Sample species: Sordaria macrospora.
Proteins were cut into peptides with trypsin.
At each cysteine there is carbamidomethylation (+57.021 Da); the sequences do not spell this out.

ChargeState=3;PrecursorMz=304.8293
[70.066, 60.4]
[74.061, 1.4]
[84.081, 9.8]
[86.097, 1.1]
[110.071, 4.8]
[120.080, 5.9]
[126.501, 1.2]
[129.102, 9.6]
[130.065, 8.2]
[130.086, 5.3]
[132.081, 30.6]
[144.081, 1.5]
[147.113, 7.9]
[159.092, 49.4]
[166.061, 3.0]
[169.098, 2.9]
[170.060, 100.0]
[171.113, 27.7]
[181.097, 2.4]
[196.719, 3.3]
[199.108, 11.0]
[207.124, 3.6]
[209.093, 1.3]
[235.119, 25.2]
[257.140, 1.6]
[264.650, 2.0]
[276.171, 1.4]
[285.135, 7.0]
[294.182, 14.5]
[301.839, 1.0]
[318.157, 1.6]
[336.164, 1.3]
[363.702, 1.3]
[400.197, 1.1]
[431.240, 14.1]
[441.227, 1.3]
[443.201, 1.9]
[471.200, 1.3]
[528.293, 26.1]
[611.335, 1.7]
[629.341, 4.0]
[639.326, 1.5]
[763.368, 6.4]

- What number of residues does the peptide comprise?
  Residue count: 7.

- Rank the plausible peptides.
  WPTPHFK - 99%

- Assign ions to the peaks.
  {"147.113": "y1", "74.061": "y1^2", "294.182": "y2", "431.240": "y3", "528.293": "y4", "264.650": "y4^2", "629.341": "y5", "363.702": "y6^2", "129.102": "y1-18", "130.086": "y1-17", "276.171": "y2-18", "611.335": "y5-18", "171.113": "int PT-28", "181.097": "int PT-18", "199.108": "int PT", "207.124": "int PH-28", "235.119": "int PH", "257.140": "int HF-28", "285.135": "int HF", "318.157": "int TPH-18", "336.164": "int TPH", "70.066": "imm(P)", "84.081": "imm(K-17)", "110.071": "imm(H)", "120.080": "imm(F)", "159.092": "imm(W)"}

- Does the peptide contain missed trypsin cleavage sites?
  No missed cleavages.